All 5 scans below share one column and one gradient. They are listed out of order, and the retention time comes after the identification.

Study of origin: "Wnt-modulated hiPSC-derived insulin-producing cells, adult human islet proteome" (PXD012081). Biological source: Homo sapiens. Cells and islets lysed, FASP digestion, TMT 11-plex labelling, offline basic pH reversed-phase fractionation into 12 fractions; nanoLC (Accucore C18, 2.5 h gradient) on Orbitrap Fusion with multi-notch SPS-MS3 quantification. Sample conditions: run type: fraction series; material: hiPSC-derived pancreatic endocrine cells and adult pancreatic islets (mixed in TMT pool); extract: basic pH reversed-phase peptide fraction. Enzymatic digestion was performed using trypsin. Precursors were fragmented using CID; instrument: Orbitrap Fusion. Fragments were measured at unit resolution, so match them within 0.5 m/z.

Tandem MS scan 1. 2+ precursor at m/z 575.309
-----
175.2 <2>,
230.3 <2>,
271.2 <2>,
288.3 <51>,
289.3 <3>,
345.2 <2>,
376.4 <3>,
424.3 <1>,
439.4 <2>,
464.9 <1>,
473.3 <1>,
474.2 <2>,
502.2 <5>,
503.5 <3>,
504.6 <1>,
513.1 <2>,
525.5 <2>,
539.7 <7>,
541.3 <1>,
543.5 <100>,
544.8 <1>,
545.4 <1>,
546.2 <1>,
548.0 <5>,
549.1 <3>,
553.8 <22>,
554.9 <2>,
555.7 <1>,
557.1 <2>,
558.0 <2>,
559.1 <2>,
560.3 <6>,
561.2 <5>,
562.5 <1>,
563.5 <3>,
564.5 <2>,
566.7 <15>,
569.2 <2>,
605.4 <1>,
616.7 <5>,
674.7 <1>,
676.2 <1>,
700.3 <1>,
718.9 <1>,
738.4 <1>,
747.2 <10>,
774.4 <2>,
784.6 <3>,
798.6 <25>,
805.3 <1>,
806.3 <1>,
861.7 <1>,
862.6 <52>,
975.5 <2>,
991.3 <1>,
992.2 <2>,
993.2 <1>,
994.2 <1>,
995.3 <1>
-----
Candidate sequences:
- [TMT6plex]-DM[Oxidation]LAADLR (95%)
Fragment annotation:
-----
175.2 <2> [?],
230.3 <2> [?],
271.2 <2> [y2-NH3],
288.3 <51> [y2],
289.3 <3> [?],
345.2 <2> [b1],
376.4 <3> [?],
424.3 <1> [?],
439.4 <2> [?],
464.9 <1> [?],
473.3 <1> [?],
474.2 <2> [?],
502.2 <5> [?],
503.5 <3> [?],
504.6 <1> [?],
513.1 <2> [?],
525.5 <2> [?],
539.7 <7> [?],
541.3 <1> [?],
543.5 <100> [?],
544.8 <1> [?],
545.4 <1> [?],
546.2 <1> [?],
548.0 <5> [?],
549.1 <3> [?],
553.8 <22> [?],
554.9 <2> [?],
555.7 <1> [?],
557.1 <2> [?],
558.0 <2> [?],
559.1 <2> [?],
560.3 <6> [?],
561.2 <5> [?],
562.5 <1> [?],
563.5 <3> [?],
564.5 <2> [?],
566.7 <15> [?],
569.2 <2> [?],
605.4 <1> [?],
616.7 <5> [?],
674.7 <1> [?],
676.2 <1> [?],
700.3 <1> [?],
718.9 <1> [?],
738.4 <1> [?],
747.2 <10> [b5],
774.4 <2> [?],
784.6 <3> [?],
798.6 <25> [?],
805.3 <1> [?],
806.3 <1> [?],
861.7 <1> [?],
862.6 <52> [b6],
975.5 <2> [?],
991.3 <1> [?],
992.2 <2> [?],
993.2 <1> [?],
994.2 <1> [?],
995.3 <1> [?]
-----
Retention time: 34.2 min

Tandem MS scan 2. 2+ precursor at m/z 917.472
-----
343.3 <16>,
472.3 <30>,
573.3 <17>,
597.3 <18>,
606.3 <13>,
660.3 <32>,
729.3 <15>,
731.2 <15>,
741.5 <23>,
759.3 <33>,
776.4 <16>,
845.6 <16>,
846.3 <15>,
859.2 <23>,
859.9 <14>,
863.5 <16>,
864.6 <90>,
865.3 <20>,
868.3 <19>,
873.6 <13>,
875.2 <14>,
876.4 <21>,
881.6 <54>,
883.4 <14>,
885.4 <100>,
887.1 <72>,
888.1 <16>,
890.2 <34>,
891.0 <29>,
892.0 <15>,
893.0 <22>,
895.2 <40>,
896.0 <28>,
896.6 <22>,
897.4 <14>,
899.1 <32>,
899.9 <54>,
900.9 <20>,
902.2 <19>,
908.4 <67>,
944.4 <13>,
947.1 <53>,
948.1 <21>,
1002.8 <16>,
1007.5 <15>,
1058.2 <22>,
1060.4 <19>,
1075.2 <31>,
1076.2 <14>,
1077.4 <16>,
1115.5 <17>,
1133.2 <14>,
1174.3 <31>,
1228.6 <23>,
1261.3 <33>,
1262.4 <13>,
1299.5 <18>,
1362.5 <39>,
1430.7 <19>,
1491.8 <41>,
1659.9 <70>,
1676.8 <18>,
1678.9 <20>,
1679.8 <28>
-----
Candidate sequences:
- [TMT6plex]-LETSVQGGGGLAMNDR (99%)
Fragment annotation:
-----
343.3 <16> [b1],
472.3 <30> [b2],
573.3 <17> [b3],
597.3 <18> [?],
606.3 <13> [y5],
660.3 <32> [b4],
729.3 <15> [?],
731.2 <15> [a5],
741.5 <23> [?],
759.3 <33> [b5],
776.4 <16> [y7],
845.6 <16> [?],
846.3 <15> [?],
859.2 <23> [?],
859.9 <14> [?],
863.5 <16> [?],
864.6 <90> [?],
865.3 <20> [?],
868.3 <19> [?],
873.6 <13> [?],
875.2 <14> [?],
876.4 <21> [?],
881.6 <54> [?],
883.4 <14> [?],
885.4 <100> [?],
887.1 <72> [b6],
888.1 <16> [b6 iso1],
890.2 <34> [y9],
891.0 <29> [?],
892.0 <15> [?],
893.0 <22> [?],
895.2 <40> [?],
896.0 <28> [?],
896.6 <22> [?],
897.4 <14> [?],
899.1 <32> [?],
899.9 <54> [?],
900.9 <20> [?],
902.2 <19> [?],
908.4 <67> [precursor-H2O^2+],
944.4 <13> [b7],
947.1 <53> [y10],
948.1 <21> [y10 iso1],
1002.8 <16> [?],
1007.5 <15> [?],
1058.2 <22> [b9 or y11-NH3],
1060.4 <19> [?],
1075.2 <31> [y11],
1076.2 <14> [y11 iso1],
1077.4 <16> [?],
1115.5 <17> [b10],
1133.2 <14> [?],
1174.3 <31> [y12],
1228.6 <23> [b11],
1261.3 <33> [y13],
1262.4 <13> [y13 iso1],
1299.5 <18> [b12],
1362.5 <39> [y14],
1430.7 <19> [b13],
1491.8 <41> [y15],
1659.9 <70> [b15],
1676.8 <18> [?],
1678.9 <20> [?],
1679.8 <28> [?]
-----
Retention time: 58.2 min

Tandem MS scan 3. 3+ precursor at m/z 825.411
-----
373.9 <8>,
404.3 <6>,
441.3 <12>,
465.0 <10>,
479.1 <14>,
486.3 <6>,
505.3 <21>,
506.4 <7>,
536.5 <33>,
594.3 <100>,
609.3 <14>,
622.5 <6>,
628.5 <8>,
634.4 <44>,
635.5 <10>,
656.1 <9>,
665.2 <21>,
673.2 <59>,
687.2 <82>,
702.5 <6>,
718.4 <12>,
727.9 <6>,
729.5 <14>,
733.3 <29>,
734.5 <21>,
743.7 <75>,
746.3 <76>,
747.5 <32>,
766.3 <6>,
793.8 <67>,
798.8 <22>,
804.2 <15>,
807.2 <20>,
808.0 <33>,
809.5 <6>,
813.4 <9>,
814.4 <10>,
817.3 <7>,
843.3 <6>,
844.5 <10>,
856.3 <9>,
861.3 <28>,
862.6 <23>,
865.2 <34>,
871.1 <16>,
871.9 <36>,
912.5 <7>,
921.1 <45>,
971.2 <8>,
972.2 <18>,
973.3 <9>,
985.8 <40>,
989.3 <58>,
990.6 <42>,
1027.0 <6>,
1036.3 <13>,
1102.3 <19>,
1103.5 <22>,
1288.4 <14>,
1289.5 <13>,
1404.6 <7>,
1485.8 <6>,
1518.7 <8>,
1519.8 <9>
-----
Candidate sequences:
- [TMT6plex]-DTYHPLDDWIQQVETTQR (99%)
Fragment annotation:
-----
373.9 <8> [b4^2+],
404.3 <6> [y3],
441.3 <12> [?],
465.0 <10> [?],
479.1 <14> [b6^2+],
486.3 <6> [?],
505.3 <21> [y4],
506.4 <7> [y4 iso1],
536.5 <33> [b7^2+],
594.3 <100> [b8^2+],
609.3 <14> [b3],
622.5 <6> [?],
628.5 <8> [?],
634.4 <44> [y5],
635.5 <10> [y5 iso1],
656.1 <9> [?],
665.2 <21> [?],
673.2 <59> [?],
687.2 <82> [b9^2+],
702.5 <6> [y11^2+],
718.4 <12> [a4],
727.9 <6> [?],
729.5 <14> [?],
733.3 <29> [y6],
734.5 <21> [?],
743.7 <75> [b10^2+],
746.3 <76> [b4],
747.5 <32> [?],
766.3 <6> [?],
793.8 <67> [?],
798.8 <22> [b11-NH3^2+ or b11-H2O^2+],
804.2 <15> [?],
807.2 <20> [b11^2+ or y13-H2O^2+],
808.0 <33> [?],
809.5 <6> [?],
813.4 <9> [?],
814.4 <10> [?],
817.3 <7> [?],
843.3 <6> [?],
844.5 <10> [y7-NH3],
856.3 <9> [?],
861.3 <28> [y7],
862.6 <23> [b12-H2O^2+],
865.2 <34> [y14^2+],
871.1 <16> [?],
871.9 <36> [b12^2+],
912.5 <7> [?],
921.1 <45> [b13^2+],
971.2 <8> [?],
972.2 <18> [?],
973.3 <9> [?],
985.8 <40> [b14^2+],
989.3 <58> [y8],
990.6 <42> [?],
1027.0 <6> [b15-H2O^2+],
1036.3 <13> [b15^2+],
1102.3 <19> [y9],
1103.5 <22> [?],
1288.4 <14> [y10],
1289.5 <13> [y10 iso1],
1404.6 <7> [?],
1485.8 <6> [b10],
1518.7 <8> [y12],
1519.8 <9> [y12 iso1]
-----
Retention time: 139.4 min

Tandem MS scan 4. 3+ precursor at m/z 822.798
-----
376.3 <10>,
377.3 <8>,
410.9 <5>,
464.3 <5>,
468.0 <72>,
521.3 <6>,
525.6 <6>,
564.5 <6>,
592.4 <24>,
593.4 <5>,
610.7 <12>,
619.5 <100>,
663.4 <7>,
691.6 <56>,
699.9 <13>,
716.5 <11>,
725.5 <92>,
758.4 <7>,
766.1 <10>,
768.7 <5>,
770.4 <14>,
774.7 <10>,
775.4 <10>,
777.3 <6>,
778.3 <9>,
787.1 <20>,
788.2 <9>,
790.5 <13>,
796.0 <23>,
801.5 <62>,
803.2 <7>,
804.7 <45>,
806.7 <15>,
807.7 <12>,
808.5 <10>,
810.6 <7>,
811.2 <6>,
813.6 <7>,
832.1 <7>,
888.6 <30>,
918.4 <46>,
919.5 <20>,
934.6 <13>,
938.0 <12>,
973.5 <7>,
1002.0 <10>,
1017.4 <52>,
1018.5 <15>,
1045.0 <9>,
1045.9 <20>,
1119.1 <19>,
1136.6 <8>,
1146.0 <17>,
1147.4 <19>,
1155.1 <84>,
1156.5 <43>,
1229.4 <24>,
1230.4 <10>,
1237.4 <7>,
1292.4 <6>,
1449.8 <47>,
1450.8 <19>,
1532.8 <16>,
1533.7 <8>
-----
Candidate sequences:
- [TMT6plex]-FSGAVLNVPDTSDNSK[TMT6plex]K[TMT6plex] (99%)
Fragment annotation:
-----
376.3 <10> [y1],
377.3 <8> [?],
410.9 <5> [y3^2+],
464.3 <5> [b2],
468.0 <72> [y4^2+],
521.3 <6> [b3],
525.6 <6> [y5^2+],
564.5 <6> [?],
592.4 <24> [b4],
593.4 <5> [b4 iso1],
610.7 <12> [?],
619.5 <100> [y7^2+],
663.4 <7> [a5],
691.6 <56> [b5],
699.9 <13> [?],
716.5 <11> [y2-NH3 or y9-H2O^2+],
725.5 <92> [y9^2+],
758.4 <7> [?],
766.1 <10> [y10-H2O^2+],
768.7 <5> [?],
770.4 <14> [?],
774.7 <10> [?],
775.4 <10> [y10^2+],
777.3 <6> [?],
778.3 <9> [?],
787.1 <20> [?],
788.2 <9> [?],
790.5 <13> [?],
796.0 <23> [?],
801.5 <62> [?],
803.2 <7> [?],
804.7 <45> [b6],
806.7 <15> [?],
807.7 <12> [?],
808.5 <10> [?],
810.6 <7> [?],
811.2 <6> [?],
813.6 <7> [?],
832.1 <7> [y11^2+],
888.6 <30> [y12^2+],
918.4 <46> [b7],
919.5 <20> [b7 iso1],
934.6 <13> [y4],
938.0 <12> [y13^2+],
973.5 <7> [y14^2+],
1002.0 <10> [y15^2+],
1017.4 <52> [b8],
1018.5 <15> [b8 iso1],
1045.0 <9> [?],
1045.9 <20> [y16^2+ or b16^2+],
1119.1 <19> [?],
1136.6 <8> [y6],
1146.0 <17> [?],
1147.4 <19> [?],
1155.1 <84> [?],
1156.5 <43> [?],
1229.4 <24> [?],
1230.4 <10> [?],
1237.4 <7> [?],
1292.4 <6> [?],
1449.8 <47> [y9],
1450.8 <19> [y9 iso1],
1532.8 <16> [b13],
1533.7 <8> [b13 iso1]
-----
Retention time: 97.7 min

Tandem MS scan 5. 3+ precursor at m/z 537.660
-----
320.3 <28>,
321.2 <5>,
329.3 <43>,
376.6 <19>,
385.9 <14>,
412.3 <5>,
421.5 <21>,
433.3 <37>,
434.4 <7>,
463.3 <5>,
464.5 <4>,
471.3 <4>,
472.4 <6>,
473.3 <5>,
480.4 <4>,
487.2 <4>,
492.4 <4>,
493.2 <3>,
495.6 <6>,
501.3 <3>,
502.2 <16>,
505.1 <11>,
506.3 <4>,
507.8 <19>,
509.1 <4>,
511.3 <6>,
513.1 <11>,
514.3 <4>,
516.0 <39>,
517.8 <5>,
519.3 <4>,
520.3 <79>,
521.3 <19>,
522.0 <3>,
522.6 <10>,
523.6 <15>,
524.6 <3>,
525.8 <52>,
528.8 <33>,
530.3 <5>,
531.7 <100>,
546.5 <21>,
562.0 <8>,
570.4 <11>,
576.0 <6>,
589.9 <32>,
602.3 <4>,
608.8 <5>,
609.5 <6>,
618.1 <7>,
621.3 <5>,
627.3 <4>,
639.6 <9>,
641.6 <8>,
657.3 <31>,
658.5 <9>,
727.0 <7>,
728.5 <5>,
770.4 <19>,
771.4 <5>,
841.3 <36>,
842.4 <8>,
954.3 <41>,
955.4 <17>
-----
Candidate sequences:
- [TMT6plex]-QLVAEAIHSGK[TMT6plex] (99%)
Fragment annotation:
-----
320.3 <28> [?],
321.2 <5> [?],
329.3 <43> [y4^2+],
376.6 <19> [b5-H2O^2+ or y5-H2O^2+],
385.9 <14> [y5^2+ or b5^2+],
412.3 <5> [?],
421.5 <21> [y6^2+ or b6^2+],
433.3 <37> [y2],
434.4 <7> [y2 iso1],
463.3 <5> [?],
464.5 <4> [?],
471.3 <4> [b2],
472.4 <6> [?],
473.3 <5> [?],
480.4 <4> [?],
487.2 <4> [?],
492.4 <4> [?],
493.2 <3> [?],
495.6 <6> [?],
501.3 <3> [?],
502.2 <16> [y3-H2O],
505.1 <11> [?],
506.3 <4> [?],
507.8 <19> [?],
509.1 <4> [?],
511.3 <6> [?],
513.1 <11> [?],
514.3 <4> [?],
516.0 <39> [?],
517.8 <5> [?],
519.3 <4> [?],
520.3 <79> [y3],
521.3 <19> [?],
522.0 <3> [?],
522.6 <10> [?],
523.6 <15> [?],
524.6 <3> [?],
525.8 <52> [?],
528.8 <33> [?],
530.3 <5> [?],
531.7 <100> [precursor-H2O^3+],
546.5 <21> [b8^2+],
562.0 <8> [y9-H2O^2+],
570.4 <11> [b3],
576.0 <6> [?],
589.9 <32> [b9^2+],
602.3 <4> [?],
608.8 <5> [?],
609.5 <6> [?],
618.1 <7> [?],
621.3 <5> [?],
627.3 <4> [y10^2+],
639.6 <9> [?],
641.6 <8> [b4],
657.3 <31> [y4],
658.5 <9> [y4 iso1],
727.0 <7> [?],
728.5 <5> [?],
770.4 <19> [y5 or b5],
771.4 <5> [?],
841.3 <36> [y6 or b6],
842.4 <8> [?],
954.3 <41> [b7],
955.4 <17> [b7 iso1]
-----
Retention time: 49.9 min